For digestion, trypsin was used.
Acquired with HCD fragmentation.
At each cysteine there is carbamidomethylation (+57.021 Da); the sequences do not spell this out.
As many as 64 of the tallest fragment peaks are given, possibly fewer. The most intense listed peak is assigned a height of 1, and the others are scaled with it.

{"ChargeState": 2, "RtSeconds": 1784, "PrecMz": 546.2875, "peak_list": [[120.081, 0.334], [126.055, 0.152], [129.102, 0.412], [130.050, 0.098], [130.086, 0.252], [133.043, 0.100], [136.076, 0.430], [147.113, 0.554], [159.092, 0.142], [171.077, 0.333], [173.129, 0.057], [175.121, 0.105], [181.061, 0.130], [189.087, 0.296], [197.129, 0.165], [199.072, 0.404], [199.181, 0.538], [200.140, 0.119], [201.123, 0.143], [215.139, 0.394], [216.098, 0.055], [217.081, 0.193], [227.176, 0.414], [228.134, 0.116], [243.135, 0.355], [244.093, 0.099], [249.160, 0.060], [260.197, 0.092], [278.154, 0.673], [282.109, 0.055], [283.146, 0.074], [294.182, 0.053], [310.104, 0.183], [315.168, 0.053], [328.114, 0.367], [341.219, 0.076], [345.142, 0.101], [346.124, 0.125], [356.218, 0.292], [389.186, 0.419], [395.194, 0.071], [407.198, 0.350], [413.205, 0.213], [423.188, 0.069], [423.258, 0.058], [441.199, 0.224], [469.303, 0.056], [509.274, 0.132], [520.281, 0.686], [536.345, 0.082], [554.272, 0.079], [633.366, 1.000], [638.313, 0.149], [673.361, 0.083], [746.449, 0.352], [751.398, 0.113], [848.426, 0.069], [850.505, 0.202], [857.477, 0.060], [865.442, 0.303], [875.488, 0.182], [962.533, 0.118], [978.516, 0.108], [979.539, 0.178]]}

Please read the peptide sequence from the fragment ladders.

At charge 2+, a precursor m/z of 546.2875 gives a neutral mass of 1090.560 Da.

From the C-terminus, the y series, with water plus one proton (19.018) as its origin:
y1 147.113: +128.095 = K
y2 278.154: +131.041 = M
y3 407.198: +129.044 = E
y4 520.281: +113.083 = L/I
y5 633.366: +113.085 = L/I
y6 746.449: +113.083 = L/I
y7 875.488: +129.039 = E
y8 962.533: +87.045 = S
Final y -> MH+: 129.03 = E

b ions in order from the N-terminus, measured from a proton (1.007):
b2 217.081: +216.074 = perhaps D + T, or E + S (order unknown)
b3 346.124: +129.043 = E

Match = ESEILLEMK, mass (calc.) = 1090.558 Da. The masses do not tell L from I, so that choice is not read from the ladders.

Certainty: near certain, 99%
Annotated peaks:
* 129.102 = y1-H2O
* 130.086 = y1-NH3
* 147.113 = y1
* 189.087 = a2
* 199.072 = b2-H2O
* 199.181 = internal IL-CO
* 215.139 = internal EI-CO
* 217.081 = b2
* 227.176 = internal IL
* 243.135 = internal EI
* 278.154 = y2
* 328.114 = b3-H2O
* 346.124 = b3
* 356.218 = internal EIL
* 389.186 = y3-H2O
* 407.198 = y3
* 441.199 = b4-H2O
* 469.303 = internal EILL
* 520.281 = y4
* 633.366 = y5
* 746.449 = y6
* 857.477 = y7-H2O
* 875.488 = y7
* 962.533 = y8